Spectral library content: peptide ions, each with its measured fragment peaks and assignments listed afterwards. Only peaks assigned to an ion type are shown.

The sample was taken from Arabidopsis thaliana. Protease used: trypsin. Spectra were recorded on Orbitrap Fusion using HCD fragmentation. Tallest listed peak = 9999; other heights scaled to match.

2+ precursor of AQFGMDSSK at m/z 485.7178
> 84.044 345 = Imm-Q-NH3
> 84.081 1163 = Imm-K-NH3
> 101.071 193 = Imm-Q
> 104.053 665 = Imm-M
> 120.081 1498 = Imm-F
> 129.102 943 = y1-H2O
> 130.086 540 = y1-NH3
> 147.113 881 = y1
> 172.108 534 = a2
> 183.076 4768 = b2-NH3
> 189.069 220 = internal-GM
> 200.103 6825 = b2
> 205.098 424 = internal-FG
> 216.135 374 = y2-H2O
> 234.145 1177 = y2
> 247.074 384 = internal-MD
> 303.165 249 = y3-H2O
> 304.095 447 = internal-GMD
> 321.177 3545 = y3
> 329.161 225 = b3-H2O
> 336.138 235 = internal-FGM
> 347.168 315 = b3
> 418.192 380 = y4-H2O
> 436.204 2281 = y4
> 441.194 1655 = y8-H2O++
> 451.163 505 = internal-FGMD
> 567.244 1175 = y5
> 606.253 282 = y6-H2O
> 624.265 5502 = y6
> 753.324 1014 = y7-H2O
> 771.333 9999 = y7
> 882.364 1611 = y8-NH3
Match probability: 99%

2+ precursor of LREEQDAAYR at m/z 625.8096
> 136.075 4383 = Imm-Y
> 158.092 1749 = y1-NH3
> 175.118 7566 = y1
> 253.165 4819 = b2-NH3
> 270.192 1965 = b2
> 321.155 2680 = y2-NH3
> 382.209 1187 = b3-NH3
> 480.255 9999 = y4
> 528.273 1208 = b4
> 560.751 992 = y9-NH3++
> 595.289 1151 = y5
> 617.303 3301 = parent-NH3++
> 723.342 1711 = y6
> 771.363 6885 = b6
> 842.393 1339 = b7
> 913.434 2627 = b8
> 981.437 2240 = y8
Match probability: 99%

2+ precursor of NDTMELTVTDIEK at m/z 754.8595
> 102.054 492 = Imm-E
> 104.052 849 = Imm-M
> 129.102 807 = y1-H2O
> 130.086 364 = y1-NH3
> 147.112 1074 = y1
> 173.128 372 = internal-TV-CO
> 183.113 349 = internal-TV-H2O
> 199.070 301 = internal-DT-H2O
> 201.123 856 = internal-TV
> 202.082 1871 = a2
> 205.100 1522 = internal-TM-CO
> 212.066 1134 = b2-H2O
> 213.050 1246 = b2-NH3
> 215.084 317 = internal-TM-H2O
> 215.138 456 = internal-LT
> 217.082 1103 = internal-DT
> 230.077 8271 = b2
> 233.096 1650 = internal-TM
> 243.134 589 = internal-EL
> 258.144 1573 = y2-H2O
> 261.090 1554 = internal-ME
> 276.155 2069 = y2
> 302.170 435 = internal-TVT
> 303.129 701 = a3
> 313.114 6152 = b3-H2O
> 314.098 1658 = b3-NH3
> 316.150 520 = internal-VTD
> 330.166 654 = internal-TDI
> 331.124 5029 = b3
> 344.126 443 = internal-TME-H2O
> 344.180 483 = y6-NH3++
> 362.138 1468 = internal-TME
> 374.176 547 = internal-MEL
> 389.240 2143 = y3
> 417.198 1448 = internal-TVTD
> 443.247 458 = internal-ELTV
> 444.154 1750 = b4-H2O
> 459.211 550 = internal-TDIE
> 462.163 466 = b4
> 475.221 498 = internal-TMEL
> 477.165 494 = internal-DTME
> 504.266 2712 = y4
> 573.195 679 = b5-H2O
> 574.182 579 = b5-NH3
> 587.306 443 = y5-H2O
> 591.208 1227 = b5
> 605.313 6410 = y5
> 631.323 363 = y11-H2O++
> 704.381 4140 = y6
> 787.421 364 = y7-H2O
> 805.428 9999 = y7
> 900.504 571 = y8-H2O
> 918.511 8759 = y8
> 1029.541 1838 = y9-H2O
> 1047.553 9247 = y9
> 1160.581 446 = y10-H2O
> 1178.593 5258 = y10
> 1279.637 2824 = y11
Match probability: 99%

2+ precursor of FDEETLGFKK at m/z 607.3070
> 86.096 856 = Imm-L/I
> 102.054 540 = Imm-E
> 120.080 9999 = Imm-F
> 129.102 2428 = y1-H2O
> 147.113 1493 = y1
> 235.108 3964 = a2
> 245.076 1393 = internal-DE
> 263.103 3884 = b2
> 275.208 1655 = y2
> 374.132 658 = b3-H2O
> 422.274 836 = y3
> 467.258 1620 = y8-H2O++
> 476.265 889 = y8++
> 479.299 3322 = y4
> 533.777 1999 = y9++
> 592.385 1775 = y5
> 598.300 1109 = parent-H2O++
> 693.431 3503 = y6
> 804.463 905 = y7-H2O
> 822.471 3103 = y7
> 933.498 927 = y8-H2O
> 951.512 5864 = y8
> 1066.544 3703 = y9
Match probability: 99%

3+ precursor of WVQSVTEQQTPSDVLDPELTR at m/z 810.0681
> 159.092 1215 = Imm-W
> 175.119 1526 = y1
> 185.093 493 = internal-PS
> 187.145 478 = internal-LT-CO
> 198.087 481 = internal-QS-H2O
> 213.088 460 = internal-DP
> 215.139 544 = internal-LT
> 216.098 572 = internal-QS
> 228.133 510 = internal-VQ
> 257.124 578 = internal-QQ
> 258.160 1871 = a2
> 286.156 1145 = b2
> 297.157 628 = internal-VQS-H2O
> 300.119 1722 = internal-PSD
> 315.167 349 = internal-VQS
> 359.156 571 = internal-TEQ
> 389.254 515 = y3
> 399.187 1023 = internal-PSDV
> 414.214 907 = b3
> 483.240 500 = b4-H2O
> 487.217 399 = internal-TEQQ
> 501.245 570 = b4
> 582.305 709 = b5-H2O
> 615.347 9999 = y5
> 621.319 619 = y11++
> 621.824 655 = y11++ M+1
> 627.298 491 = internal-PSDVLD
> 730.374 2004 = y6
> 812.386 451 = b7-H2O
> 830.411 465 = b7
> 843.458 2456 = y7
> 942.527 677 = y8
> 1057.551 652 = y9
> 1144.579 1119 = y10
> 1241.635 4184 = y11
> 1342.678 613 = y12
Match probability: 99%

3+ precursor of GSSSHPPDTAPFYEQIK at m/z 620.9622
> 110.071 819 = Imm-H
> 117.066 394 = a2
> 120.081 477 = Imm-F
> 129.102 630 = y1-H2O
> 130.086 430 = y1-NH3
> 136.076 836 = Imm-Y
> 145.061 701 = b2
> 147.112 1022 = y1
> 217.133 3476 = internal-PF-CO
> 240.099 330 = internal-EQ-H2O
> 245.128 1879 = internal-PF
> 258.108 522 = internal-EQ
> 260.197 641 = y2
> 283.145 419 = internal-FY-CO
> 293.115 543 = internal-YE
> 310.140 849 = internal-PPD
> 311.139 534 = internal-FY
> 312.131 348 = internal-SSH
> 370.246 628 = y3-H2O
> 371.232 926 = y3-NH3
> 388.256 734 = y3
> 408.191 788 = internal-PFY
> 411.187 1191 = internal-PPDT
> 421.172 1474 = internal-YEQ
> 424.681 472 = b9-H2O++
> 433.686 603 = b9++
> 440.184 319 = internal-FYE
> 454.230 895 = y7-NH3++
> 456.184 1893 = b5
> 460.195 335 = b10-H2O++
> 462.745 8107 = y7++
> 482.224 1624 = internal-PPDTA
> 499.286 602 = y4-H2O
> 517.298 1793 = y4
> 534.252 417 = internal-YEQI
> 537.234 824 = internal-PFYE
> 553.237 832 = b6
> 568.239 621 = internal-FYEQ
> 665.293 2427 = internal-PFYEQ
> 680.361 7282 = y5
> 703.350 614 = y12++
> 765.316 1738 = b8
> 778.376 1511 = internal-PFYEQI
> 827.429 6032 = y6
> 838.370 379 = a9
> 848.354 3072 = b9-H2O
> 866.363 3420 = b9
> 907.449 311 = y7-NH3
> 909.403 1366 = a10
> 919.389 1657 = b10-H2O
> 924.482 9999 = y7
> 937.398 5583 = b10
> 995.512 293 = y8
> 1405.694 342 = y12
Match probability: 99%